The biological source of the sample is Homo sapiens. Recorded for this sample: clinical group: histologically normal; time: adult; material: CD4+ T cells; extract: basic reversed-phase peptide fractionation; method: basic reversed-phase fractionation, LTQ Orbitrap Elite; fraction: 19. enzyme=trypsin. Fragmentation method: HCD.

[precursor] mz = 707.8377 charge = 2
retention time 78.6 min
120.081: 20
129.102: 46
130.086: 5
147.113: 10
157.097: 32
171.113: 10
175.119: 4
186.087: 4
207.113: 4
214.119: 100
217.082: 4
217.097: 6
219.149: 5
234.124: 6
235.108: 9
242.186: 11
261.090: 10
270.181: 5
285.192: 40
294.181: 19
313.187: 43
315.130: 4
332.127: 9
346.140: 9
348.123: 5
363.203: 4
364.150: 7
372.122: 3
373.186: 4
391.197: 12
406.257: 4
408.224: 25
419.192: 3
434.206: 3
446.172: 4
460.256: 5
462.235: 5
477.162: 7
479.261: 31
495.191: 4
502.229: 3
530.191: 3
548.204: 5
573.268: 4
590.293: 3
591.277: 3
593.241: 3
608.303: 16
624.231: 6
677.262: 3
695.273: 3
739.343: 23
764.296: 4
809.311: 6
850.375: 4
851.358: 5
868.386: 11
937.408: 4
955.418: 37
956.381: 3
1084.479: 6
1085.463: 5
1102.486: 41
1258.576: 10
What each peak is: 147.113 y1, 294.181 y2, 408.224 y3, 479.261 y4, 608.303 y5, 739.343 y6, 868.386 y7, 955.418 y8, 1102.486 y9, 1258.576 y11, 157.097 b1, 214.119 b2, 313.187 b3, 460.256 b4, 130.086 y1-NH3, 391.197 y3-NH3, 462.235 y4-NH3, 590.293 y5-H2O, 591.277 y5-NH3, 850.375 y7-H2O, 851.358 y7-NH3, 937.408 y8-H2O, 1084.479 y9-H2O, 1085.463 y9-NH3, 129.102 a1, 285.192 a3, 186.087 AN internal, 207.113 FS-CO internal, 217.082 SE internal, 217.097 FS-H2O internal, 235.108 FS internal, 261.090 EM internal, 315.130 EAN internal, 332.127 MEA internal, 346.140 FSE-H2O internal, 348.123 SEM internal, 364.150 FSE internal, 446.172 MEAN internal, 477.162 SEME internal, 495.191 FSEM internal, 120.081 imm. F
Proposed peptides:
1. (carb)-LGVFSEMEANFK, high, 99%
Share of listed intensity explained: 86%; Protein match: Acidic fibroblast growth factor intracellular-binding protein (FIBP, O43427); Location: 269-280; Observed mass: 1413.661 Da